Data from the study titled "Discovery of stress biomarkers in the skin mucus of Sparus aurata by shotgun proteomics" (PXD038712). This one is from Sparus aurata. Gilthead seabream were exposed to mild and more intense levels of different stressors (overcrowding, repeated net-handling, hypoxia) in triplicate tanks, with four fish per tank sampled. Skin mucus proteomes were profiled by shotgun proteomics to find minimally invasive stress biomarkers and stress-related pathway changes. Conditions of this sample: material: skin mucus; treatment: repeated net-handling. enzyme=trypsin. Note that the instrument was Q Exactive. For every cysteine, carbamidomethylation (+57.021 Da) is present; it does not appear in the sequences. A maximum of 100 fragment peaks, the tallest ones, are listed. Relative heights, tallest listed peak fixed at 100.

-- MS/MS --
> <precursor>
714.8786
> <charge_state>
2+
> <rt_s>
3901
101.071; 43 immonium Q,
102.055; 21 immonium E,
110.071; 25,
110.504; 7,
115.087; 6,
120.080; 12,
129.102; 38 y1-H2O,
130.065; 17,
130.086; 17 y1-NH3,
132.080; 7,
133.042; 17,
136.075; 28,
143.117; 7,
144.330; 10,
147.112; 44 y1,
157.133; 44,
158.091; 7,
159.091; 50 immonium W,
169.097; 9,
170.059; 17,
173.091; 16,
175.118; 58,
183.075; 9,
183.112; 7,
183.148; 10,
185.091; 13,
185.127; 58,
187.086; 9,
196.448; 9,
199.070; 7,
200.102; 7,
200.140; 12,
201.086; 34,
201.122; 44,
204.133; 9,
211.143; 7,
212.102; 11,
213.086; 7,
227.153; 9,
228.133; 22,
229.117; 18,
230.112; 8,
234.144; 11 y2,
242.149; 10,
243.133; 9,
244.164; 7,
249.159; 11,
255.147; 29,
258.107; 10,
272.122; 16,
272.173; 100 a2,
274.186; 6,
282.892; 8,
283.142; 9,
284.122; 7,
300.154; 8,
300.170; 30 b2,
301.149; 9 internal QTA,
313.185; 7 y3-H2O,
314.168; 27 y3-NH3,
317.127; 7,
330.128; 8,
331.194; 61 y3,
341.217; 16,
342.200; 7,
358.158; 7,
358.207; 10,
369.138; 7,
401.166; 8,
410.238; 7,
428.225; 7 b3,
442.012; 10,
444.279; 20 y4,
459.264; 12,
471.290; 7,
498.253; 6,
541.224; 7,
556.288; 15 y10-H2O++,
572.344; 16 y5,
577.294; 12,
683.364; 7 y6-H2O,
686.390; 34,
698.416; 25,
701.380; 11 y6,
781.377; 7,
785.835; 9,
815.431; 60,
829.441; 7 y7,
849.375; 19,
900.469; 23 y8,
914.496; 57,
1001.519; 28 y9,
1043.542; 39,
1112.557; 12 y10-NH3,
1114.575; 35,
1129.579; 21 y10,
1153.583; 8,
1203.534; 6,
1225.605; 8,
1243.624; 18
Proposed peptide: WLQTAQEQLPSK
Match probability: 99%
Other possibilities: nothing close
PTMs: none | Chemical formula: C64H101N17O20 | Theoretical neutral mass: 1427.7409 Da | Precursor error: +1.2 ppm | Backbone bonds with an ion: 10 of 11 | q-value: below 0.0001 | Organism: Sparus aurata | Neutral mass: 1427.743 Da